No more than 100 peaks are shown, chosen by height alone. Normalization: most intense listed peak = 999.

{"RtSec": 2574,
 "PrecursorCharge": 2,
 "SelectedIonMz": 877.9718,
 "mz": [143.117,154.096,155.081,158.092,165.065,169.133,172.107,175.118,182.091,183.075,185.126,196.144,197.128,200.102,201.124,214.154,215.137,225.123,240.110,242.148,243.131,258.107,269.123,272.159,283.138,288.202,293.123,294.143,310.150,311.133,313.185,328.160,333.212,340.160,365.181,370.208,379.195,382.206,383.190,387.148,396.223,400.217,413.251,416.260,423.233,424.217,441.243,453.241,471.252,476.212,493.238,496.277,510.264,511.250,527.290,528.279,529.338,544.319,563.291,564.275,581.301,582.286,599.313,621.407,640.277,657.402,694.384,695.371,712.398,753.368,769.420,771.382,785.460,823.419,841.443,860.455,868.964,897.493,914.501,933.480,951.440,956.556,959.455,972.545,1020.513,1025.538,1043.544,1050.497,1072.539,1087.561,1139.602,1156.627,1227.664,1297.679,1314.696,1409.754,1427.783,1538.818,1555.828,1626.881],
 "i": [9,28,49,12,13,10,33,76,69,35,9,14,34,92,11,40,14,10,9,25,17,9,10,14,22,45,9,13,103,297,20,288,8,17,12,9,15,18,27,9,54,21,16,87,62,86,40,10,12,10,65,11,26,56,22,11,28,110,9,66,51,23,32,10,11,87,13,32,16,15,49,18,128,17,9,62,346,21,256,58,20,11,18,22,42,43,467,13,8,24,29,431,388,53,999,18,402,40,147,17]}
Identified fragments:
- 175.118: y1 +R
- 288.202: y2 +I
- 416.260: y3 +Q
- 544.319: y4 +Q
- 657.402: y5 +L
- 785.460: y6 +Q
- 914.501: y7 +E
- 1043.544: y8 +E
- 1156.627: y9 +L
- 1227.664: y10 +A
- 1314.696: y11 +S
- 1427.783: y12 +I
- 1555.828: y13 +Q
- 1626.881: y14 +A
- 200.102: b2 +QA
- 328.160: b3 +Q
- 441.243: b4 +I
- 528.279: b5 +S
- 599.313: b6 +A
- 712.398: b7 +L
- 841.443: b8 +E
- 158.092: y1-NH3
- 527.290: y4-NH3
- 1025.538: y8-H2O
- 1139.602: y9-NH3
- 1297.679: y11-NH3
- 1538.818: y13-NH3
- 769.420: y13-H2O^2
- 182.091: b2-H2O
- 183.075: b2-NH3
- 310.150: b3-H2O
- 311.133: b3-NH3
- 423.233: b4-H2O
- 424.217: b4-NH3
- 510.264: b5-H2O
- 511.250: b5-NH3
- 581.301: b6-H2O
- 582.286: b6-NH3
- 694.384: b7-H2O
- 695.371: b7-NH3
- 172.107: a2
- 413.251: a4
- 868.964: prec-H2O^2
- 185.126: internal AL
- 201.124: internal IS
- 214.154: internal QI-CO
- 215.137: internal LE-CO
- 225.123: internal LE-H2O
- 242.148: internal QI
- 243.131: internal LE
- 258.107: internal EQ
- 272.159: internal ISA
- 313.185: internal AQI
- 370.208: internal QLQ
- 387.148: internal EEQ
- 400.217: internal AQIS
Match: QAQISALEEQLQQIR
Conf.: 0.99
Precursor error: -1.8 ppm | Matched intensity: 86% | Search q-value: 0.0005 | From protein: Keratin, type I cytoskeletal 10 (KRT10, P13645) | Residues: 408-422 | Protein's organism: Homo sapiens | Neutral mass: 1753.929 Da | Termini: one end was not made by the enzyme | Residues the ladder does not order: none

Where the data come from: In terms of species, the sample is from Arabidopsis thaliana. The digesting enzyme was trypsin.